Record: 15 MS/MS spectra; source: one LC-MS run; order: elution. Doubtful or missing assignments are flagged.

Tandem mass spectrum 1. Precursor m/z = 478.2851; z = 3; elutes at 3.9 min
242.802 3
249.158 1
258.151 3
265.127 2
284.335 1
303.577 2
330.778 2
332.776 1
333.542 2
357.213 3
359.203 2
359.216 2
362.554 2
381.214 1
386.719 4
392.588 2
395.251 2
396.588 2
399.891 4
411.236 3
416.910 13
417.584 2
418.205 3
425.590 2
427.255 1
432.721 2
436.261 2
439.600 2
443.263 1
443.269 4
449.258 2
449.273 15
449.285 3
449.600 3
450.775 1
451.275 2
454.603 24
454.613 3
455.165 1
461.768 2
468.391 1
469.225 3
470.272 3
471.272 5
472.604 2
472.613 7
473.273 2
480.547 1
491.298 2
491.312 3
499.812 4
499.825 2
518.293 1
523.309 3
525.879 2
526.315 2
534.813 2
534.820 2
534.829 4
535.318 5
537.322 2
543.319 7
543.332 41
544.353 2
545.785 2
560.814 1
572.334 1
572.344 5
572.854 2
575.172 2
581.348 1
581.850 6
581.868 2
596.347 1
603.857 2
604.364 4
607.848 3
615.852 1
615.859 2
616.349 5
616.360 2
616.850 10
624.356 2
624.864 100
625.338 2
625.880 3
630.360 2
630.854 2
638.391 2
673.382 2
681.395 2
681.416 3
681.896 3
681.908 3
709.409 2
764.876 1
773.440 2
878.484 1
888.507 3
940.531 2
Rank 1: none found

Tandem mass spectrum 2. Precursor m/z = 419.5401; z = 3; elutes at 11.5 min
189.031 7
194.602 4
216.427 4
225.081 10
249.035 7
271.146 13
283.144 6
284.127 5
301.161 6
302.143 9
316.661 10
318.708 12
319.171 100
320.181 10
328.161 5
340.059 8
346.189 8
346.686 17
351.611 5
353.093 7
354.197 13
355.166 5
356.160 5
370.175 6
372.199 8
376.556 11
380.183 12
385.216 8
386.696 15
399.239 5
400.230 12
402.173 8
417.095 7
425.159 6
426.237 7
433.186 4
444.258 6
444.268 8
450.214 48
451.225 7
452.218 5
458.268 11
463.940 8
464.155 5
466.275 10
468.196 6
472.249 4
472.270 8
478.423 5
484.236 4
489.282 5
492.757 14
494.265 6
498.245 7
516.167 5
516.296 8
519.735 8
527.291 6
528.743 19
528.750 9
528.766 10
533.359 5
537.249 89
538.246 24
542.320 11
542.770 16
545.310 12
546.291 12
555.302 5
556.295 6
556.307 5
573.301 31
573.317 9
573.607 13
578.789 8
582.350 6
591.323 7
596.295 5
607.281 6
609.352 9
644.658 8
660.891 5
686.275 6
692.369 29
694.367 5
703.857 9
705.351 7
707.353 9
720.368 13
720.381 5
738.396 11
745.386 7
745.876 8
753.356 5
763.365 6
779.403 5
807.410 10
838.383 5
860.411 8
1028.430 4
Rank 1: TVRESFSMGSR
Probability correct: 95%
Labelled peaks:
ion	m/z
y3	319.17
y5	537.25
y4	450.21
b5	573.30
b6	720.37
a5	545.31
b7	807.41
y3-NH3	302.14
y9 2+	528.75
y3-H2O	301.16
a7	779.40
y4-NH3	433.19

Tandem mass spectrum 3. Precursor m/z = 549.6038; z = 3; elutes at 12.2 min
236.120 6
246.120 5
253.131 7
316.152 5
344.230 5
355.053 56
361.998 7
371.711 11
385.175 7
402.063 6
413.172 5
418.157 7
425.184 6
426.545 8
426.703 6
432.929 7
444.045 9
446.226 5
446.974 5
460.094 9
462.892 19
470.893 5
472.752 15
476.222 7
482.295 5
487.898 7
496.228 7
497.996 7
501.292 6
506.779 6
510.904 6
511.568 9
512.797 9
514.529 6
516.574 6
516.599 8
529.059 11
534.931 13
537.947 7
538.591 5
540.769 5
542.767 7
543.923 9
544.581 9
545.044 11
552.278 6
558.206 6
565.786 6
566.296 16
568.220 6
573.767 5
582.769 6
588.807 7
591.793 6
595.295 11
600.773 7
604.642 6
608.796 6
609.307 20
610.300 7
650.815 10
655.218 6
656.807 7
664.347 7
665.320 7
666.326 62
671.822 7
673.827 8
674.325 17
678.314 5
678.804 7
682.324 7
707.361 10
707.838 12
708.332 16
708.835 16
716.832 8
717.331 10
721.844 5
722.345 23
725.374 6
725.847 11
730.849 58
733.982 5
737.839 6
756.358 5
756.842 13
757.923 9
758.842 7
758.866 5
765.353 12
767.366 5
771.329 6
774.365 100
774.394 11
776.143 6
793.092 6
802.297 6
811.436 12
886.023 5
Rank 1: VSENSWSNFKSKHP
Probability correct: 95%
Labelled peaks:
ion	m/z
y13 2+	774.37
y11 2+	666.33
y12 2+	730.85
y12-NH3 2+	722.35
y10 2+	609.31
y8 2+	472.75
y13-H2O 2+	765.35
prec-NH3 3+	543.92
internal SENS	418.16
y2	253.13
y9 2+	565.79
y12-H2O 2+	721.84
b3	316.15
b4-NH3	413.17
internal KSK	344.23

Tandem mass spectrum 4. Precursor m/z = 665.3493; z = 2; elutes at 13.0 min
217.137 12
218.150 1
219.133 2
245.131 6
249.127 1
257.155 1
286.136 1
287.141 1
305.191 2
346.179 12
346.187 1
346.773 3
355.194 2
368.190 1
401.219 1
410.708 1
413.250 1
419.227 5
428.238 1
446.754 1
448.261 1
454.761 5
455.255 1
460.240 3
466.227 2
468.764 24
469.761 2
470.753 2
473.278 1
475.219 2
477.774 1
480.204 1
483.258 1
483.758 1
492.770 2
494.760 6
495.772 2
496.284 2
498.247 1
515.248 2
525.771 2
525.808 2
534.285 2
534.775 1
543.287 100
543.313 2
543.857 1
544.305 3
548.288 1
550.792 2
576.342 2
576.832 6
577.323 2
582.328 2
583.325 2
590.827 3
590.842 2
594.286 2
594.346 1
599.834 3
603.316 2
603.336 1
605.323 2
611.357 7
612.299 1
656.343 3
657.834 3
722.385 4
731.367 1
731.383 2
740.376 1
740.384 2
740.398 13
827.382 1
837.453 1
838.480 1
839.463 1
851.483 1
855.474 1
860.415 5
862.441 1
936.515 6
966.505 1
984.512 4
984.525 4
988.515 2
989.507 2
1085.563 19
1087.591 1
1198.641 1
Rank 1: MIPKEQKEPVM
Probability correct: 99%
Labelled peaks:
ion	m/z
y9 2+	543.29
y9	1085.56
y3	346.18
a2	217.14
b2	245.13
y8 2+	494.76
y7	860.42
b8	984.51
b10 2+	590.83
y10 2+	599.83
prec-H2O 2+	656.34
y9-H2O 2+	534.29
internal EQKE	515.25
y6	731.38
y5	603.32
y4	475.22
y8	988.52
b6-H2O 2+	355.19
b8 2+	492.77
b8-H2O 2+	483.76
b7-H2O	837.45
y2	249.13
b8-H2O	966.51
internal PKEQ	483.26
y9-NH3 2+	534.78
b7	855.47
y10	1198.64
b7 2+	428.24

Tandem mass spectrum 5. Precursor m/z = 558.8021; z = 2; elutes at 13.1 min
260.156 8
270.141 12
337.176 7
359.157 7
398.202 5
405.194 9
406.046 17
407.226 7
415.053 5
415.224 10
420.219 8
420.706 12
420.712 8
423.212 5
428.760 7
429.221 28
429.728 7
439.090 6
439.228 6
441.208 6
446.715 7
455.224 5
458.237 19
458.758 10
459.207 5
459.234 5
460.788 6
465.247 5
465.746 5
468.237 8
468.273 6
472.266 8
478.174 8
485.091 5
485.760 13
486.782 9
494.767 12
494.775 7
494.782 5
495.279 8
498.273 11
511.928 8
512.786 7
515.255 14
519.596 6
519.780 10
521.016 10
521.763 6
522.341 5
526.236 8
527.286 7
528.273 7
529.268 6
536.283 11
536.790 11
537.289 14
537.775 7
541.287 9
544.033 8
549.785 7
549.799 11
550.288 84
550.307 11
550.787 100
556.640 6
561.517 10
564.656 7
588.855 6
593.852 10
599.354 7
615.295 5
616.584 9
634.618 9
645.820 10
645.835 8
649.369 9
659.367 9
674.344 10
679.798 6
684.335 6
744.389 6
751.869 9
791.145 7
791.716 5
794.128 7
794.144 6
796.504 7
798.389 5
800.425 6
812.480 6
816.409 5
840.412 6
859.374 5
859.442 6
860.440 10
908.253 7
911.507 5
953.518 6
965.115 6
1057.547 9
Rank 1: RTAEGWRLQ
Probability correct: 70%
Labelled peaks:
ion	m/z
prec-NH3 2+ 13C	550.79
prec-NH3 2+	550.29
b7 2+	429.22
b4	458.24
b5	515.26
b8 2+	485.76
prec-H2O 2+	549.80
y5	659.37
b7-NH3 2+	420.71
y2	260.16
b7-H2O 2+	420.22
internal TAEG	359.16
b4-NH3	441.21
b7-NH3	840.41
y7	859.44

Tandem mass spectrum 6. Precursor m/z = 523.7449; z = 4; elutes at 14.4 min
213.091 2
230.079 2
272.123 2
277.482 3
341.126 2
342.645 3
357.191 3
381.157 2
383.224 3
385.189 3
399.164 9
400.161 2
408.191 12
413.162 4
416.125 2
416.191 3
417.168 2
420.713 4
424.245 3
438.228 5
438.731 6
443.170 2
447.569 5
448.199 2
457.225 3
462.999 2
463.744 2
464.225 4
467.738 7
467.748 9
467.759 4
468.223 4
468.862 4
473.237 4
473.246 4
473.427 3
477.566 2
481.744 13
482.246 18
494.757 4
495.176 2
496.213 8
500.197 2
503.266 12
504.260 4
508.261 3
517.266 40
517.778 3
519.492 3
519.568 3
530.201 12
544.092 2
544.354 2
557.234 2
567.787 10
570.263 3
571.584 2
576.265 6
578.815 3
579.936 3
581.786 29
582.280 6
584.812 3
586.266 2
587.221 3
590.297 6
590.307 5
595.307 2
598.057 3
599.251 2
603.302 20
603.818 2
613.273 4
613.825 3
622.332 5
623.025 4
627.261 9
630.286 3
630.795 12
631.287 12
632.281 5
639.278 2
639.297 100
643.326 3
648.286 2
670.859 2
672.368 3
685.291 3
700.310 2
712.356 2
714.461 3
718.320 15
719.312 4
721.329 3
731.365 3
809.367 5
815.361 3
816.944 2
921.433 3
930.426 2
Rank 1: ARERFSQSAEDPSSSHMGI
Probability correct: 99%
Labelled peaks:
ion	m/z
b11 2+	639.30
b9 2+	517.27
b10 2+	581.79
y7	718.32
b8 2+	481.74
y8 2+	408.19
y6	631.29
b11-NH3 2+	630.80
internal SSSH	399.16
internal PSSSHM	627.26
internal PSSSH	496.21
b7 2+ 13C	438.73
b7 2+	438.23
b15-H2O 2+	809.37
y6-H2O	613.27
internal SHMG	413.16
b8-NH3 2+	473.24
b9-H2O 2+	508.26
b3	357.19
y4	457.23
b5-NH3	643.33
prec-NH3 4+	519.49
b11-H2O 2+	630.29
y8	815.36
y7-H2O	700.31
internal SSHM	443.17
internal PSS	272.12

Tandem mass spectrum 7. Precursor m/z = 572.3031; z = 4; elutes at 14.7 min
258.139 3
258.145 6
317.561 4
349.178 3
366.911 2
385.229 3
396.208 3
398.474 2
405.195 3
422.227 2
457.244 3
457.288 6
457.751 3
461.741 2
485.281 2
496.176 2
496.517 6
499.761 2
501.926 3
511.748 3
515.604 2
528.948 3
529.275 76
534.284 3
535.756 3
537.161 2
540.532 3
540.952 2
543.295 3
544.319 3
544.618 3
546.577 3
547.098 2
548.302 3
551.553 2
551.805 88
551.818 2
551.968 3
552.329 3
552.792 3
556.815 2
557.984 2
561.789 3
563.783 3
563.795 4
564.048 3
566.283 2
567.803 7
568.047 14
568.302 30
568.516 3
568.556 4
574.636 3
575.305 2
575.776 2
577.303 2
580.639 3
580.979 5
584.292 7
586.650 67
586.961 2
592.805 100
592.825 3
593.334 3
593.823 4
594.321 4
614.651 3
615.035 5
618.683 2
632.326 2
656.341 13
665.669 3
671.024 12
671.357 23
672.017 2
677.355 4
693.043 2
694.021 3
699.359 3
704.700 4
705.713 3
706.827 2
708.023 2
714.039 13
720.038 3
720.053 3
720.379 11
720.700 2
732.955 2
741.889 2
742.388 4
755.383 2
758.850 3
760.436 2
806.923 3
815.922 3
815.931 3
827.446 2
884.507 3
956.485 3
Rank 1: KERDLRDVGDWRKNIEEK
Probability correct: 90%
Labelled peaks:
ion	m/z
b10 2+	592.81
y8 2+	551.81
b4	529.28
y14 3+	586.65
prec-NH3 4+ 13C	568.30
b16 3+ 13C	671.36
prec-NH3 4+	568.05
b17 3+	714.04
b16 3+	671.02
b10-NH3 2+	584.29
prec-H2O 4+	567.80
b2	258.15
prec-NH3 4+ 13C2	568.56
y8-NH3 2+	543.30
b7 2+	457.24
y17 3+	720.04
y3	405.20
y5	632.33
b12-NH3 2+	755.38

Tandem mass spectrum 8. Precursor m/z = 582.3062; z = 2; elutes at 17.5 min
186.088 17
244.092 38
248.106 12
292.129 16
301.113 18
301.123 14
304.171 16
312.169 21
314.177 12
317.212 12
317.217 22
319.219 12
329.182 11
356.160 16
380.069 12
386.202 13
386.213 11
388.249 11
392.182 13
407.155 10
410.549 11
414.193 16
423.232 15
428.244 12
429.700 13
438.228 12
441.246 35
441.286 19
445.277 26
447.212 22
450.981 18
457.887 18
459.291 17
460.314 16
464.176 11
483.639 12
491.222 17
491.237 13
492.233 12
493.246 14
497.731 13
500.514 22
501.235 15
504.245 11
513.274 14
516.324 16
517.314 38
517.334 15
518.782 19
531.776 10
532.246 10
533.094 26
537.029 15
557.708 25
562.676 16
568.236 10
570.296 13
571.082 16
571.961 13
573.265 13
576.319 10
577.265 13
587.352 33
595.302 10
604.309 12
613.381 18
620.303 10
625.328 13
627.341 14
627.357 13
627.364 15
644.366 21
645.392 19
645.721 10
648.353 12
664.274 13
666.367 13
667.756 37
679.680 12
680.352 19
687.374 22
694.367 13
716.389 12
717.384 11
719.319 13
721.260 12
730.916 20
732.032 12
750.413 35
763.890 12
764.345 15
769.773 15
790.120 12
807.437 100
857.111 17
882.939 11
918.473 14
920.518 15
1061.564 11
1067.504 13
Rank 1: GADLYQAQLKG
Probability correct: 90%
Labelled peaks:
ion	m/z
y7	807.44
b3	244.09
y4	445.28
y3	317.22
y6	644.37
y8	920.52
y6-NH3	627.34
y6-NH3 2+	314.18
y4-NH3	428.24

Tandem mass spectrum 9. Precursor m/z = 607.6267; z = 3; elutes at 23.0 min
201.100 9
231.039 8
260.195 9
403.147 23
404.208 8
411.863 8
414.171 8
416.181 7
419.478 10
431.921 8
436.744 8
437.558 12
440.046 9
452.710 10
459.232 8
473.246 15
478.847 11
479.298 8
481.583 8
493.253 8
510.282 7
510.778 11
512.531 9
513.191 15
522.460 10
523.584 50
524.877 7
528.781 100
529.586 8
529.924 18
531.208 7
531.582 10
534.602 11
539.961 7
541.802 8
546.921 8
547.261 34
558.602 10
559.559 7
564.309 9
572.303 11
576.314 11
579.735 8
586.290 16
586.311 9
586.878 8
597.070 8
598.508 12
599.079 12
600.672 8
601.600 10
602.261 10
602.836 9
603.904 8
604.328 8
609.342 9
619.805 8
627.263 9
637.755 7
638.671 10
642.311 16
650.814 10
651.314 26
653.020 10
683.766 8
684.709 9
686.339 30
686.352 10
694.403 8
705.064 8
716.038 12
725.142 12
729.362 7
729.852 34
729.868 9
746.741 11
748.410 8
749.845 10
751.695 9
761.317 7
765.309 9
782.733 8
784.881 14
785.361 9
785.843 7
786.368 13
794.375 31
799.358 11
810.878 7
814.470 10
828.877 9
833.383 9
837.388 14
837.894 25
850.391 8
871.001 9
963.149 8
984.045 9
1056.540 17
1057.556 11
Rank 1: FSQSAEDPSSSHMGIKI
Probability correct: 90%
Labelled peaks:
ion	m/z
y10 2+	528.78
y14 2+	729.85
y13 2+	686.34
y16 2+ 13C	837.89
internal SAED	403.15
y10	1056.54
y11 2+	586.29
y12-NH3 2+	642.31
y15-H2O 2+	784.88
y16 2+	837.39
y16 3+	558.60
y12 2+	650.81
y16-NH3 2+	828.88
y15-NH3 2+	785.36
y2	260.20
b7	765.31
y8 2+	436.74
y15 3+	529.59
internal QSAE	416.18

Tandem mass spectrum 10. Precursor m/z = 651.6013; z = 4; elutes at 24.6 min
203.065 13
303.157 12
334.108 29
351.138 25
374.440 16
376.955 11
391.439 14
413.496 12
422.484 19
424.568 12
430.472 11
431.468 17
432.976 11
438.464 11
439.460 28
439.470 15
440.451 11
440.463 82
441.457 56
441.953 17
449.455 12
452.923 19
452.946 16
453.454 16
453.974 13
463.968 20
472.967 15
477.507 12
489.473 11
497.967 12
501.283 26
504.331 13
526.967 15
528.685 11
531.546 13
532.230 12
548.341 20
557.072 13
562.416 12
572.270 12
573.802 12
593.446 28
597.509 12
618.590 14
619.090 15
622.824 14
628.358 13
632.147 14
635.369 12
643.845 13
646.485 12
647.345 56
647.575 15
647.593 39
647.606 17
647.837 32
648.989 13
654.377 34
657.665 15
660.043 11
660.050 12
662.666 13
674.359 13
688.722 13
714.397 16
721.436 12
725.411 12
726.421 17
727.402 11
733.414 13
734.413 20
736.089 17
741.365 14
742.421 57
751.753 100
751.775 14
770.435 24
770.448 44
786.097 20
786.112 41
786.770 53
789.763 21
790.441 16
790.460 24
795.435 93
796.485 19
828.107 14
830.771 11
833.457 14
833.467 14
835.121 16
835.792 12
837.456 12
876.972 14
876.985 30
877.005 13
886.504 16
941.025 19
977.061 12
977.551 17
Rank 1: VYKVLKQVHPDTGISSKAMGIMNS
Probability correct: 80%
Labelled peaks:
ion	m/z
b21 3+	751.75
b22 3+	795.44
prec-NH3 4+	647.35
prec-NH3 4+ 13C	647.59
b11 2+	654.38
b16 2+	876.99
y3-NH3	334.11
y3	351.14
b9 2+	548.34
b17 2+	941.03
b14 3+	526.97
b23 3+	833.46
b15 2+	833.47
y2-NH3	203.07
b13 2+	733.41

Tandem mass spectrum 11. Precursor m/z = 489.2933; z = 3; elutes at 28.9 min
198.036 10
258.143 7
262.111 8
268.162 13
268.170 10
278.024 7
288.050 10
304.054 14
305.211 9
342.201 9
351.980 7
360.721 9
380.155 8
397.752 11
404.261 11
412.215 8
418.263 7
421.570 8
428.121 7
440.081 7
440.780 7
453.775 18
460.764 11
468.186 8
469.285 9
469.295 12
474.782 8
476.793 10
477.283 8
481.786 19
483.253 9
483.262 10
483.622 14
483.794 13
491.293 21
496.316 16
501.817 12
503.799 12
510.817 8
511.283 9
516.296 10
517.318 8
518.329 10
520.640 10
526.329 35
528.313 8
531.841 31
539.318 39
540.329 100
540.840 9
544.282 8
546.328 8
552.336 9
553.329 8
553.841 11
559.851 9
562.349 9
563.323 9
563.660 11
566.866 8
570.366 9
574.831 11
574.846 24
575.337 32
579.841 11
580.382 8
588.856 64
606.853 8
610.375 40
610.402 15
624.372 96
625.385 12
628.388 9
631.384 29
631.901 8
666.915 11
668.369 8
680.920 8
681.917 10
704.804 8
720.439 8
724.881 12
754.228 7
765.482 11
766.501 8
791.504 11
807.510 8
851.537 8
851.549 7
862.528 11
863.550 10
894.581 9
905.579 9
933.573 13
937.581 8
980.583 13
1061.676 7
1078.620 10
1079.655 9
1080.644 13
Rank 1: GEKPVKVLEVPALS
Probability correct: 95%
Labelled peaks:
ion	m/z
b10 2+	540.33
b12 2+	624.37
b11 2+	588.86
b9-H2O 2+	481.79
prec-NH3 3+	483.62
b9	980.58
b11-H2O 2+	579.84
internal VLE	342.20
b7-H2O 2+	360.72
y9-H2O 2+	469.29
b5	511.28
b10	1079.66
b7-H2O	720.44
b13 2+	680.92
b4	412.22
y9-H2O	937.58
y12-NH3 2+	631.90
b8	851.54

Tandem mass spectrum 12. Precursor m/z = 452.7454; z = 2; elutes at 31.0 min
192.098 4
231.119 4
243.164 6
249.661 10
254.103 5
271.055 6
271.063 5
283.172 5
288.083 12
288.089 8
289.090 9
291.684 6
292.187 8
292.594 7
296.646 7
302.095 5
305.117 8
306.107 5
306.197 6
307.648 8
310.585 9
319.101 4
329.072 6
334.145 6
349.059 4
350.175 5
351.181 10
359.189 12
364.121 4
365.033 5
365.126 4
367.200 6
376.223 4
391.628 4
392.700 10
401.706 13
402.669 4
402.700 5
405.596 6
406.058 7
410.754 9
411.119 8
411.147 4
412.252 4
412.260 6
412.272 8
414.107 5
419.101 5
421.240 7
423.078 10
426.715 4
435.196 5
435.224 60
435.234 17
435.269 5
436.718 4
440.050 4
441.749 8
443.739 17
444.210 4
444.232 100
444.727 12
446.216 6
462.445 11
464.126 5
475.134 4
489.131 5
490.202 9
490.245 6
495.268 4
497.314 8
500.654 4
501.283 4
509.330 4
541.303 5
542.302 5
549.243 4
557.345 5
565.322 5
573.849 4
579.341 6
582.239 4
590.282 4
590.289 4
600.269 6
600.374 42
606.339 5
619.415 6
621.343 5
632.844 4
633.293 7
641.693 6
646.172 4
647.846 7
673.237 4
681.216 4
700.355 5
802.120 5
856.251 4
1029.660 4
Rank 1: unknown

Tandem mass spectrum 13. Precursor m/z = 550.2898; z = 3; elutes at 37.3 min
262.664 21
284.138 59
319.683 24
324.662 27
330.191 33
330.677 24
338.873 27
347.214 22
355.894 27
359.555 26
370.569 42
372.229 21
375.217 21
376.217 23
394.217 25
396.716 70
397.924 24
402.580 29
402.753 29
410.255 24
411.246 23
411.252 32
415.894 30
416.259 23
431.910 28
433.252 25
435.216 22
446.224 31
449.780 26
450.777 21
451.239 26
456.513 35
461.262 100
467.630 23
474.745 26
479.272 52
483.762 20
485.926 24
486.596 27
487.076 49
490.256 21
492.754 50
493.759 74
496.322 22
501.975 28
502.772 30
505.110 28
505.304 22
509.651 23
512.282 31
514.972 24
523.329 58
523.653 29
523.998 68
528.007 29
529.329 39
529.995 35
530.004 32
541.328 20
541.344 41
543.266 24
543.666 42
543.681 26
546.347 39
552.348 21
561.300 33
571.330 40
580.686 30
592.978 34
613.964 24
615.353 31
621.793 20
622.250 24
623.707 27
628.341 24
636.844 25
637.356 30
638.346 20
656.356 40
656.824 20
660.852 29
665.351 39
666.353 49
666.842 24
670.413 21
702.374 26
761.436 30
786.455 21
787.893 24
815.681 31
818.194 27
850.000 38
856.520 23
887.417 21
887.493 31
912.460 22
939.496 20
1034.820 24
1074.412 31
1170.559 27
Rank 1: NVKHWPWMKLYF
Probability correct: 50%
Labelled peaks:
ion	m/z
b4-H2O	461.26
b4	479.27
y7 2+	492.75
b5	665.35
a5	637.36
b10 2+	660.85
b5-NH3 2+	324.66
b7 2+	474.75

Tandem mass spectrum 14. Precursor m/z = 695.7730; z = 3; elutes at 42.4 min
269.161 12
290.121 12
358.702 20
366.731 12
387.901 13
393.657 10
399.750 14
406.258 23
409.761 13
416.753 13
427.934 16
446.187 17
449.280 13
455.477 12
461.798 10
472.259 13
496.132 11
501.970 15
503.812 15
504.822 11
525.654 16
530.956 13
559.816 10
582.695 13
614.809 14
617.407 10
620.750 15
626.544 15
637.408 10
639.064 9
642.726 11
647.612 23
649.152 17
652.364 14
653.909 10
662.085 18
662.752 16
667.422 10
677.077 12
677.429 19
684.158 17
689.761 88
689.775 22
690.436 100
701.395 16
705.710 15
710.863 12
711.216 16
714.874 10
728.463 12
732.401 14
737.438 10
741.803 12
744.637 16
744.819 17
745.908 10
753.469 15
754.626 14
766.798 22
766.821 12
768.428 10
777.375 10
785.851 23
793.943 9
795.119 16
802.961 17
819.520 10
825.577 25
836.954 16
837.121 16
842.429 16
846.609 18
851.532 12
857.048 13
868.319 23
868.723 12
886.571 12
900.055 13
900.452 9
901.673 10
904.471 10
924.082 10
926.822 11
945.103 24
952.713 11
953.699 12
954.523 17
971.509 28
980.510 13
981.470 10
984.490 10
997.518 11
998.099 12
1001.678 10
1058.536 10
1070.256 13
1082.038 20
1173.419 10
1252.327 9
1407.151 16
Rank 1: no reliable match

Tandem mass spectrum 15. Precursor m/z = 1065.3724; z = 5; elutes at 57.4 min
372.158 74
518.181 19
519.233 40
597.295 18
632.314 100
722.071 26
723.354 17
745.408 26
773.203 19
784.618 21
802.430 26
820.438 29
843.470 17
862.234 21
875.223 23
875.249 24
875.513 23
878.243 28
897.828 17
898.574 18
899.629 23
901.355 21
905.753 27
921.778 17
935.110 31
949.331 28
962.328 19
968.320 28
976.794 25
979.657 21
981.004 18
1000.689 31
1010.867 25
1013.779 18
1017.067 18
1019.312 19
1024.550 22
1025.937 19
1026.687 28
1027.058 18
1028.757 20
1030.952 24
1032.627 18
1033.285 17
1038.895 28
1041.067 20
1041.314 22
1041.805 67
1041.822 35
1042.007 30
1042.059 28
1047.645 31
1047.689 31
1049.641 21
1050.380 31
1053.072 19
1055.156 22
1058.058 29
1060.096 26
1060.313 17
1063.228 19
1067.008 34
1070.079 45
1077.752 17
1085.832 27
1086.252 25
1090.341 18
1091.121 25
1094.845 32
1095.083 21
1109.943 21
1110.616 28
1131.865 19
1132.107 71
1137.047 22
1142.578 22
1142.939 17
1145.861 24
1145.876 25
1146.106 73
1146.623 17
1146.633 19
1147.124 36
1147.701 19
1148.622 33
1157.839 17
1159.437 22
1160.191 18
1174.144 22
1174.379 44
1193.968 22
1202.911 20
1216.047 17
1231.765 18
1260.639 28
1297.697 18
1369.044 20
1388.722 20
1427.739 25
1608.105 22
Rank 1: not identified

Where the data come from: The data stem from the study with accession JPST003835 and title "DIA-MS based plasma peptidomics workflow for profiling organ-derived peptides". Organism: Mus musculus. Digestion: none; peptides measured without protease treatment. Instrument: timsTOF HT.